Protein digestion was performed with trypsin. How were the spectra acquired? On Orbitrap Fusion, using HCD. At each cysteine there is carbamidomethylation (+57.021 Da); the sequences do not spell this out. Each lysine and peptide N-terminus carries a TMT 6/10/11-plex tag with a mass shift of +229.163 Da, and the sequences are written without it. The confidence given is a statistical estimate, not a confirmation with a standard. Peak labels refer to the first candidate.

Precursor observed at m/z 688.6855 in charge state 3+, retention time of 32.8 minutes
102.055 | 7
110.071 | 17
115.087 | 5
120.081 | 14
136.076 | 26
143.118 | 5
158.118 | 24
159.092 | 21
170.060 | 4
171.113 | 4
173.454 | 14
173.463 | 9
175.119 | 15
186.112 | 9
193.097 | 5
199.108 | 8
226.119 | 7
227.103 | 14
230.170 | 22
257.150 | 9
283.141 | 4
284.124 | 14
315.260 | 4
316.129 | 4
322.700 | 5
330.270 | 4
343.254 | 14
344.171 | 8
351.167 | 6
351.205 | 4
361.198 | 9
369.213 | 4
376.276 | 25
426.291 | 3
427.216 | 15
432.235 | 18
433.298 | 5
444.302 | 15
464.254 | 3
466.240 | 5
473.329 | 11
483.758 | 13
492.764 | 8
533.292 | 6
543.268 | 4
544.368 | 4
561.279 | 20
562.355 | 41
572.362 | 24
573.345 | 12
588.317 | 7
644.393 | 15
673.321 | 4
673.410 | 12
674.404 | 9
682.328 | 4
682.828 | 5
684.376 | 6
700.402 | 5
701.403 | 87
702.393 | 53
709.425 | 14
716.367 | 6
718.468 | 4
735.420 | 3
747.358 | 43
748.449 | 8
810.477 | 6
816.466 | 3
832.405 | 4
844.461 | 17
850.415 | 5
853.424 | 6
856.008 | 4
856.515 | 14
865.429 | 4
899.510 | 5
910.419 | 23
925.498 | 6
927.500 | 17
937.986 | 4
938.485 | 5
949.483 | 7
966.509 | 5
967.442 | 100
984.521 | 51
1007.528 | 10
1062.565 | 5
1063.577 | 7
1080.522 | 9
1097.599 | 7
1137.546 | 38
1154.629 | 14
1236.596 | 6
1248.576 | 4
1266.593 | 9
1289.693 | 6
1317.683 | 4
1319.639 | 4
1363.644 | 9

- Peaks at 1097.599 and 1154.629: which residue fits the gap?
  The residue matching the gap of 57.030 is glycine (G), residue mass 57.021.

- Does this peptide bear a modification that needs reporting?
  Yes, the peptide bears deamidation on Q6.

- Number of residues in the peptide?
  Residue count: 15.

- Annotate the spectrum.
  175.119	y1
361.198	y2
432.235	y3
561.279	y4
747.358	y5
910.419	y6
967.442	y7
1080.522	y8
1137.546	y9
1266.593	y10
1363.644	y11
682.328	y11++
343.254	b1
444.302	b2
572.362	b3
701.403	b4
927.500	b6
984.521	b7
1097.599	b8
1154.629	b9
1317.683	b10
344.171	y2-NH3
543.268	y4-H2O
1248.576	y10-H2O
673.321	y11-H2O++
426.291	b2-H2O
684.376	b4-NH3
966.509	b7-H2O
315.260	a1
544.368	a3
673.410	a4
899.510	a6
1289.693	a10
143.118	internal GL-CO
171.113	internal GL
199.108	internal EP-CO
227.103	internal EP
284.124	internal PQ(deam)G
316.129	internal WE
102.055	immonium E
136.076	immonium Y
159.092	immonium W
230.170	cleaved tag
682.828	y11++ 13C

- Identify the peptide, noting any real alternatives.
  ITQEPQ(deam)GLGYWEAWR
How sure: very high

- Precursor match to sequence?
  The computed m/z is 688.6845; the error is therefore +1.5 ppm.

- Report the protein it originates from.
  Sperm acrosome membrane-associated protein 3 (SPACA3, Q8IXA5), residues 184 to 198.

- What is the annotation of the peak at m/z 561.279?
  Ion y4 is the peak at m/z 561.279: the last 4 residues (EAWR), charge 1+.

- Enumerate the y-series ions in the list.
  y1, y2, y3, y4, y5, y6, y7, y8, y9, y10 and y11.